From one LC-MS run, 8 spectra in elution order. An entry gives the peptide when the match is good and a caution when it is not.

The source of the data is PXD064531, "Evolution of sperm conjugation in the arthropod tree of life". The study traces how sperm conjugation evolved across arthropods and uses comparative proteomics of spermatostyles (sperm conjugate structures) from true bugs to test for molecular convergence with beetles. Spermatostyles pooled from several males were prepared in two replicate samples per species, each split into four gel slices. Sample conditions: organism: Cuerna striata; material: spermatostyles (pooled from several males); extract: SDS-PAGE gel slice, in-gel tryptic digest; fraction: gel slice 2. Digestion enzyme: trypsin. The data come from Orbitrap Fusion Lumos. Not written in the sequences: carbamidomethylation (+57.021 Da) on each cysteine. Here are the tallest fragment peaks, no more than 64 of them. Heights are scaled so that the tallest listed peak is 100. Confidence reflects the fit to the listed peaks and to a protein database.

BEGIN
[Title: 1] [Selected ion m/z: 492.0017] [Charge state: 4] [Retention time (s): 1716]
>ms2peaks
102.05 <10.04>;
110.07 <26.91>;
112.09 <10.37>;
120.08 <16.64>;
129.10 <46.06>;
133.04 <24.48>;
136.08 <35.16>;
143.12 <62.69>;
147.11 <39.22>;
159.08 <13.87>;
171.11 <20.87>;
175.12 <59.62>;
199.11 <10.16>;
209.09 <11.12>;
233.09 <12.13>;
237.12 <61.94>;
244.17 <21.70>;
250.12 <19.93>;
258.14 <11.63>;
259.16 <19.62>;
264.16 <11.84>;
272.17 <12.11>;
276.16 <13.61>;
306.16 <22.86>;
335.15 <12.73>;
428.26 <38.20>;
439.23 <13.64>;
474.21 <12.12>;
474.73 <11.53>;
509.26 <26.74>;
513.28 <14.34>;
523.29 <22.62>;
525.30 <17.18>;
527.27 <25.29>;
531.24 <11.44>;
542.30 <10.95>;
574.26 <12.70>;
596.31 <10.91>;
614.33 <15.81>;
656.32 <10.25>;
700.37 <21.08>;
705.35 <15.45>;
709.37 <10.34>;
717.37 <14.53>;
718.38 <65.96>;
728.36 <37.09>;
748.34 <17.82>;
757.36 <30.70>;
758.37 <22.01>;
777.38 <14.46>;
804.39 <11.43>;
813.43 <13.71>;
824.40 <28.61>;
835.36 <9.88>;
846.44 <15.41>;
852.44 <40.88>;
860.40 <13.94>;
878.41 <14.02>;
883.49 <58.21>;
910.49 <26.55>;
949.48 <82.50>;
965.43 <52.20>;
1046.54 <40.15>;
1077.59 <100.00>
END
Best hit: no confident match

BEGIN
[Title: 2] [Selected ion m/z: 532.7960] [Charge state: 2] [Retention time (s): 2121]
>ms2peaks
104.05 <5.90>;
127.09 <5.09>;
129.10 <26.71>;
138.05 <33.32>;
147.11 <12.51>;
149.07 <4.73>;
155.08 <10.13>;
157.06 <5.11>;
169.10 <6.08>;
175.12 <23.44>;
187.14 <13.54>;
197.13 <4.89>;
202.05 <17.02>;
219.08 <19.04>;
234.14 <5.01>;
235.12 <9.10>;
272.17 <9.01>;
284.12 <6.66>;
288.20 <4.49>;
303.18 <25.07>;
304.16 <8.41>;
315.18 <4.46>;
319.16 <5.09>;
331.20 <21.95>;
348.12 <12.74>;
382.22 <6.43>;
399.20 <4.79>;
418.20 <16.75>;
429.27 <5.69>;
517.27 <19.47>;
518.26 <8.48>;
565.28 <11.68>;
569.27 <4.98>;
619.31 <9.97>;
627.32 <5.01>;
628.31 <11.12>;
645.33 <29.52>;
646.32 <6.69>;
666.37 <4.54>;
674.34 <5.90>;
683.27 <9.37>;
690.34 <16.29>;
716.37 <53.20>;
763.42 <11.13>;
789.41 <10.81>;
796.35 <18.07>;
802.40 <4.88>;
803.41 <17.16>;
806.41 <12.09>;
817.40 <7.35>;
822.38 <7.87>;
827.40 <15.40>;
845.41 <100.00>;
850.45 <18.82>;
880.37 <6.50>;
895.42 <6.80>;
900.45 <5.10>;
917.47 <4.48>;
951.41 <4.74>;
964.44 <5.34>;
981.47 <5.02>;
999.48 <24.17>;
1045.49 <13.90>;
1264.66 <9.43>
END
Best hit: no peptide assigned
Some peaks fit a peptide that may have been co-isolated: AM(+15.99)EAQVDAGR, 2+, precursor 532.25. Ions: y1+ 175.12, b2+ 219.08, y3+ 303.18, b3+ 348.12, y4+ 418.20, y5+ 517.27, y6+ 645.33, y7+ 716.37, y8+ 845.41

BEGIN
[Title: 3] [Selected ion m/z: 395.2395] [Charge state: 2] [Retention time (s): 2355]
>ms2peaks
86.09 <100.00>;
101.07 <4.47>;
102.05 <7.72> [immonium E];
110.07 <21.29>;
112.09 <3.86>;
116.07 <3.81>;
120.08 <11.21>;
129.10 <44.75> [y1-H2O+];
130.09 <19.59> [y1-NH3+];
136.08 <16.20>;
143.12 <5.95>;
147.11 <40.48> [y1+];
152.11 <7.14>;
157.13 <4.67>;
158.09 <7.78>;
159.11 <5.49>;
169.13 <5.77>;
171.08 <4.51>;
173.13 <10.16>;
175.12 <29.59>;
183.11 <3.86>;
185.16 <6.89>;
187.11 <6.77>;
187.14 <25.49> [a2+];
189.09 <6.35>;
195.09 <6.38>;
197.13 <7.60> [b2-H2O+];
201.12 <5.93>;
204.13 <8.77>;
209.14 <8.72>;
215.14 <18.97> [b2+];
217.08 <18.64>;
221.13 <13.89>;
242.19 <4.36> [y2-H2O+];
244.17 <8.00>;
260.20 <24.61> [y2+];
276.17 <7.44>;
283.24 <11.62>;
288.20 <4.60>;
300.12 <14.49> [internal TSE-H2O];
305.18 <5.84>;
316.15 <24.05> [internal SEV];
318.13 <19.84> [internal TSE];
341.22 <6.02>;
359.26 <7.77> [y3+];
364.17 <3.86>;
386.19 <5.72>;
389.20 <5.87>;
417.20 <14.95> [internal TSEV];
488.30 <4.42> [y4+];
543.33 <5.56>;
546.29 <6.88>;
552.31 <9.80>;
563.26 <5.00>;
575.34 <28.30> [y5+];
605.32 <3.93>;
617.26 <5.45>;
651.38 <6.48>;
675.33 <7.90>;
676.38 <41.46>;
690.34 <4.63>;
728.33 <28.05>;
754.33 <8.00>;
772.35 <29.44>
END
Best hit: LTSEVIK
Probability correct: 95%
Other possibilities: none in contention
Chemical formula: C35H64N8O12
Residues the ladder does not order: L1-T2

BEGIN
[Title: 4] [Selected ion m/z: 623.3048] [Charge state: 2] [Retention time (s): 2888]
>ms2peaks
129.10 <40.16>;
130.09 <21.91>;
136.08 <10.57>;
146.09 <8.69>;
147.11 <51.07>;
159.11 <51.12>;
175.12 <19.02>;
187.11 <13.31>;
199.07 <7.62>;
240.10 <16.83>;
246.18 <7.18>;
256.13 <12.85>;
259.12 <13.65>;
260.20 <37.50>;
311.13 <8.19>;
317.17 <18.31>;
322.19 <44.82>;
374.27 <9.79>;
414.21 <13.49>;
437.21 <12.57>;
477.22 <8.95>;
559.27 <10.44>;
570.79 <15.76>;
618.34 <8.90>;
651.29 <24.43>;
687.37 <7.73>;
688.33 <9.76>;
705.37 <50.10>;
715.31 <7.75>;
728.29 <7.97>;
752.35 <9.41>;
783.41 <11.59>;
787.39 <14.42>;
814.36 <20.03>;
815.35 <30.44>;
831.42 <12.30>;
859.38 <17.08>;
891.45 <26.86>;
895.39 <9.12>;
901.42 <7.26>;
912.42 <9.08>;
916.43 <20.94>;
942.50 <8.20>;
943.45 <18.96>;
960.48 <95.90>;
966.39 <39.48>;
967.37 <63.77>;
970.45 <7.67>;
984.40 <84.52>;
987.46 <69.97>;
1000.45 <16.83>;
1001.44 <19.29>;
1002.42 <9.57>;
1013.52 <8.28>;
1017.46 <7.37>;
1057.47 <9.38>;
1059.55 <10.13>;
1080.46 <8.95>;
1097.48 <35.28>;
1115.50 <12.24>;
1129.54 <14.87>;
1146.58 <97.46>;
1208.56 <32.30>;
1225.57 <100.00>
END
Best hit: none found

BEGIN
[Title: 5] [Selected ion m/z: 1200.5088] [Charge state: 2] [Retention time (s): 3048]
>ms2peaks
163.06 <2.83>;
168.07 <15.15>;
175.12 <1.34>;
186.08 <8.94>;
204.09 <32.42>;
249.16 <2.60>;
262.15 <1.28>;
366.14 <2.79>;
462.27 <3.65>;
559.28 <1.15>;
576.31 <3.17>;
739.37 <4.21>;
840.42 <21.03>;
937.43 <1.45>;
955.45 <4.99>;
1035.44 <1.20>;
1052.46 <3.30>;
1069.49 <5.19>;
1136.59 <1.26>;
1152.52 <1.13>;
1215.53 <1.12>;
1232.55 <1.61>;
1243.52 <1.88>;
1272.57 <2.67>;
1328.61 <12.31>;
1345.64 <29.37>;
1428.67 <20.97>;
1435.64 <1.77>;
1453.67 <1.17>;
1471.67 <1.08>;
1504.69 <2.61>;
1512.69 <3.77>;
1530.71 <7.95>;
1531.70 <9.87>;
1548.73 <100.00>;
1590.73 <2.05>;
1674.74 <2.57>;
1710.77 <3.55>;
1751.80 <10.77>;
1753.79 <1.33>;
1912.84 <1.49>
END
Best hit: not identified

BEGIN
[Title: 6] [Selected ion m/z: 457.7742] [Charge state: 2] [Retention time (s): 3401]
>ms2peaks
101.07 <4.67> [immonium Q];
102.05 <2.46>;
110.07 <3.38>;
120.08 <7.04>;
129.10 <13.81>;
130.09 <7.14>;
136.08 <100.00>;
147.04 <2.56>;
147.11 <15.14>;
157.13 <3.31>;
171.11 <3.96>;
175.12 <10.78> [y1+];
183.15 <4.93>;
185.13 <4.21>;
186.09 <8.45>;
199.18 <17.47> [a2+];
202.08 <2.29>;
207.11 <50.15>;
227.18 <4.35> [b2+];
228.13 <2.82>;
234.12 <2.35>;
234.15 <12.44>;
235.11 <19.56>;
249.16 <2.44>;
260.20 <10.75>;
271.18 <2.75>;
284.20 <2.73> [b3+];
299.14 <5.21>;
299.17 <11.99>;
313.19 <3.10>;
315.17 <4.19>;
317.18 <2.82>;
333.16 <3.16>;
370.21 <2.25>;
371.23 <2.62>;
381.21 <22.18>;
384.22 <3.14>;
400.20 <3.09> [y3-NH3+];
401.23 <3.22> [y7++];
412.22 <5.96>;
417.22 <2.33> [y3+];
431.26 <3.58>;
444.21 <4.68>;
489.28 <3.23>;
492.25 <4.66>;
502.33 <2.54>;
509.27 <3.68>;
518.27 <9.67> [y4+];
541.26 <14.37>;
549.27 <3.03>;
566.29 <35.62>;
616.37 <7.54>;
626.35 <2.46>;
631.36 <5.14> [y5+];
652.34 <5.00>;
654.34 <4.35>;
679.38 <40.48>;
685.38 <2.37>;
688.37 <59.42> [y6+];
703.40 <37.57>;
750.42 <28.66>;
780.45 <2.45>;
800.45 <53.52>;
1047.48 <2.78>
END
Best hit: LLGLTNQR
Probability correct: 90%
Other possibilities: none in contention
Chemical formula: C39H71N13O12
Residues the ladder does not order: N6-Q7
Another precursor seems to contribute: YALGQFSK, 2+, precursor 457.24. Ions: y1+ 147.11, y2+ 234.15, b2+ 235.11, y3+ 381.21, y4+ 509.27, y5+ 566.29, y6+ 679.38, y7+ 750.42

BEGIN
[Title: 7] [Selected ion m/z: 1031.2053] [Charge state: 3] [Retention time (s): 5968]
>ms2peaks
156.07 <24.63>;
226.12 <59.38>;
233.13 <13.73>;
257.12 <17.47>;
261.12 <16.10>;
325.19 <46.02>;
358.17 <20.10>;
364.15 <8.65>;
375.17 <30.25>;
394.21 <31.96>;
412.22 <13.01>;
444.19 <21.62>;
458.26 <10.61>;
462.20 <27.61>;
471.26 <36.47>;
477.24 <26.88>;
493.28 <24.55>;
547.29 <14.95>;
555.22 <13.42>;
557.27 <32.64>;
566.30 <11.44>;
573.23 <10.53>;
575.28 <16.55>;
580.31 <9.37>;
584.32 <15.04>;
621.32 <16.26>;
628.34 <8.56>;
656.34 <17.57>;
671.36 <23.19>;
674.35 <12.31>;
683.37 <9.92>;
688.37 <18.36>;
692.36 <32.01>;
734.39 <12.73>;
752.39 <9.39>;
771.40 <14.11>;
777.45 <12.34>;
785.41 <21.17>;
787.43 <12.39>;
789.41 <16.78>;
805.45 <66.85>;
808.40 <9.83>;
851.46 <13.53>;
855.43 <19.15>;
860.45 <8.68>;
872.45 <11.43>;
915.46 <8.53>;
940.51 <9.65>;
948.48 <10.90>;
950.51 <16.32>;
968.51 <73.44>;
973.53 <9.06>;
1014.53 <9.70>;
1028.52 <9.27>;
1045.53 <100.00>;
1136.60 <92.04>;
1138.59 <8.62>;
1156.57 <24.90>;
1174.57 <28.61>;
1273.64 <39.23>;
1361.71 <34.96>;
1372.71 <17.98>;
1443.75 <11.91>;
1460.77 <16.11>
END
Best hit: no peptide assigned

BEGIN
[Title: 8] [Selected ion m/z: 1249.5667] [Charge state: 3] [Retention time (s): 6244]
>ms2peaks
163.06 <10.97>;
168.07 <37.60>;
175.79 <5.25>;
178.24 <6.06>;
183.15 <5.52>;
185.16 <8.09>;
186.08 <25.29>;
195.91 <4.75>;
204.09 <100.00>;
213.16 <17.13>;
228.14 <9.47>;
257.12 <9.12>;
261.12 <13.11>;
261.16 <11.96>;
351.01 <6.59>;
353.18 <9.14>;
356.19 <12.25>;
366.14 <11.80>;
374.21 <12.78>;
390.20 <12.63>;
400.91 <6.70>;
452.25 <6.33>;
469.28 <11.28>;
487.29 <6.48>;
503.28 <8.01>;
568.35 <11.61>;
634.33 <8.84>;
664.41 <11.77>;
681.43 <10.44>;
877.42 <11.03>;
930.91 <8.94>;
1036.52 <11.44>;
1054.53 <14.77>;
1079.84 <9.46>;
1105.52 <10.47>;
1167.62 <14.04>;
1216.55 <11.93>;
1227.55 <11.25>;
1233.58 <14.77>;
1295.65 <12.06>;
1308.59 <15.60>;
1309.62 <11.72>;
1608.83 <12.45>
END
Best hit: unassigned